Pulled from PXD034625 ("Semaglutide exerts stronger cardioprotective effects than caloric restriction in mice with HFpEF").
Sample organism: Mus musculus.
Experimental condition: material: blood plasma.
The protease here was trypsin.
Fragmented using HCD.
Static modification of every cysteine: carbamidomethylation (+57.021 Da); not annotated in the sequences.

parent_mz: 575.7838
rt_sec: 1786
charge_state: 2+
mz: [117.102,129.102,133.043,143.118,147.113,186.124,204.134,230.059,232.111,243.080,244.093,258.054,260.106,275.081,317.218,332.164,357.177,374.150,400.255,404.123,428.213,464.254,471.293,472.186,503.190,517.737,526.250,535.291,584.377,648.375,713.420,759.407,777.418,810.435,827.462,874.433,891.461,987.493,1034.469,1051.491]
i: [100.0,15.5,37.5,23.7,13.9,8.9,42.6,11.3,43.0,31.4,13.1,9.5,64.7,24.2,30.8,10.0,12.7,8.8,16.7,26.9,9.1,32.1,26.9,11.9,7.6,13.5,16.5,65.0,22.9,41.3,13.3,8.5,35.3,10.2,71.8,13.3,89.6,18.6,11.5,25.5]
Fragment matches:
  129.102 y1-H2O
  133.043 immonium C(cam)
  147.113 y1
  186.124 y2-H2O
  204.134 y2
  232.111 a2
  244.093 int(NE)
  260.106 b2
  275.081 int(CN)
  317.218 y3
  332.164 int(LAM[+15.9949])
  357.177 int(NEL)
  374.150 b3
  400.255 y4-CH4SO
  404.123 int(CNE)
  428.213 int(NELA)
  464.254 y4
  471.293 y5-CH4SO
  503.190 b4
  517.737 y9-NH3 2+
  526.250 y9 2+
  535.291 y5
  584.377 y6-CH4SO
  648.375 y6
  713.420 y7-CH4SO
  759.407 y7-H2O
  777.418 y7
  827.462 y8-CH4SO
  874.433 y8-NH3
  891.461 y8
  987.493 y9-CH4SO
  1034.469 y9-NH3
  1051.491 y9
Top candidate: VCNELAM[+15.9949]LGK
Chance of being right: 0.99
Modifications: oxidation on M7; Formula: C47H83N13O16S2; Monoisotopic mass: 1149.5522 Da; Matched intensity: 82%; Bond coverage: 9 of 9; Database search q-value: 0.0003; Source protein: Vitamin D-binding protein (Gc, P21614); Protein positions: 28-37; Species: Mus musculus; Measured neutral mass: 1149.553 Da; Order taken from the database: none